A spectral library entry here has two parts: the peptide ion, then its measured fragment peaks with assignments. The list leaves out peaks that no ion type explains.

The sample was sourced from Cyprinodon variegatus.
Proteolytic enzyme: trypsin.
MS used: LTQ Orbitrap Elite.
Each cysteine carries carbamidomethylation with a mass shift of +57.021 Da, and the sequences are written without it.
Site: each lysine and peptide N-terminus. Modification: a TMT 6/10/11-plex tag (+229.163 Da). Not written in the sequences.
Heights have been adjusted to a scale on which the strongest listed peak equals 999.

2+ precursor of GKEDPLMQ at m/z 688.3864
104.053;42 = immonium M
147.077;329 = y1
230.170;674 = intact tag
278.117;138 = y2
287.192;47 = b1
435.755;63 = b4-H2O²⁺
436.261;68 = b4-H2O²⁺ isotope
488.252;39 = y4
615.354;58 = b7²⁺
616.451;161 = a2
644.447;44 = b2
745.495;311 = a3
773.488;267 = b3
888.519;361 = b4
985.572;596 = b5
1070.663;999 = a6
1098.655;421 = b6
Estimated confidence: high, 99%